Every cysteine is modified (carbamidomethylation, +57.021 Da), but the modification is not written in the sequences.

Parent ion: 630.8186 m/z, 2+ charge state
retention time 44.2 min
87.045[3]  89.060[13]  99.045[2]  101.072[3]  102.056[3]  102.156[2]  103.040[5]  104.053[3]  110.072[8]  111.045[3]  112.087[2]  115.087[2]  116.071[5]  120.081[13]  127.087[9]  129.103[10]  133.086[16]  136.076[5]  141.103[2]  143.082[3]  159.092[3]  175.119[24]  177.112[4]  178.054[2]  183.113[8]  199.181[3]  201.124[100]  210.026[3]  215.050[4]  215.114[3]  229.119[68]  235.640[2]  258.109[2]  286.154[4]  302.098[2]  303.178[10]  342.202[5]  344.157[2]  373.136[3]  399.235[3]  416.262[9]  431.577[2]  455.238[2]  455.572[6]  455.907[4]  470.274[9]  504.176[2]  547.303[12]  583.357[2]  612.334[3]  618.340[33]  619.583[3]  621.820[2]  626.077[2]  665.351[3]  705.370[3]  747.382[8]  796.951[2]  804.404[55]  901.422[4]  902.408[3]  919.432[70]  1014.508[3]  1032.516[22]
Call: DLLDGEAMIQR
Certainty: very strong
PTMs: none | Error: +3.7 ppm | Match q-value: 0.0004 | Observed mass: 1259.623 Da | Stretches of unproven order: D1-L2
What each peak is: 101.07 -> immonium Q, 102.06 -> immonium E, 104.05 -> immonium M, 112.09 -> immonium R-NH3, 175.12 -> y1, 201.12 -> a2, 229.12 -> b2, 258.11 -> internal GEA, 286.15 -> y2-NH3, 302.10 -> internal DGE, 303.18 -> y2, 342.20 -> b3, 373.14 -> internal DGEA, 399.24 -> y3-NH3, 416.26 -> y3, 547.30 -> y4, 618.34 -> y5, 747.38 -> y6, 804.40 -> y7, 901.42 -> y8-H2O, 902.41 -> y8-NH3, 919.43 -> y8, 1014.51 -> y9-H2O, 1032.52 -> y9

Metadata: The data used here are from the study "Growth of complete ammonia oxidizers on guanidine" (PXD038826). In terms of species, the sample is from Candidatus Nitrospira inopinata. For digestion, trypsin was used. Instrument: Q Exactive HF (fragmentation by HCD).